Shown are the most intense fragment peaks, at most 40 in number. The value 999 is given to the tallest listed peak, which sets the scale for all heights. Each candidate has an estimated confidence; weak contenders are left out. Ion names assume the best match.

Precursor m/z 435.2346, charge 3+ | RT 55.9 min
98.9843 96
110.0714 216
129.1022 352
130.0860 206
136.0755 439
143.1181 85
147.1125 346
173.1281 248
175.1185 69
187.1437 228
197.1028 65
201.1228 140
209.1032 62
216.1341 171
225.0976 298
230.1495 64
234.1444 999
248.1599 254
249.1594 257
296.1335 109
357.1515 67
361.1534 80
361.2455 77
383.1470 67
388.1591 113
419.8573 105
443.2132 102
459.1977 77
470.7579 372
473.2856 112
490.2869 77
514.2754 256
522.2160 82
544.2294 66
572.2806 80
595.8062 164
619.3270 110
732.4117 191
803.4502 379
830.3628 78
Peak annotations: 147.11 y1, 248.16 y2, 361.25 y3, 490.29 y4, 619.33 y5, 732.41 y6, 803.45 y7, 470.76 y8^2, 514.28 y9^2, 595.81 y10^2, 572.28 b5, 129.10 y1-H2O, 130.09 y1-NH3, 230.15 y2-H2O, 249.16 a2, 197.10 int. SH-CO, 209.10 int. HA, 225.10 int. SH, 296.13 int. SHA, 388.16 int. YSH, 443.21 int. AIEE, 459.20 int. YSHA, 110.07 H immonium, 136.08 Y immonium
Match: LYSHAIEEITK, probability 0.99
Elemental formula: C59H94N14O19
Calculated mass: 1302.6820 Da
Mass error: +0.0 ppm
Matched intensity: 63%
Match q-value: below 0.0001
Species: Bacillus atrophaeus

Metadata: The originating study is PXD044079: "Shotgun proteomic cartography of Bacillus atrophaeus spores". Source organism: Bacillus atrophaeus ATCC 9372. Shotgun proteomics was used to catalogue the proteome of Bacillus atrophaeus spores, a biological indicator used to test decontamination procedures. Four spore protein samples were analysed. Sample details: strain: ATCC 9372; material: spores; extract: SDS-PAGE single band, trypsin digest. The protease used was trypsin. The instrument used was Q Exactive HF.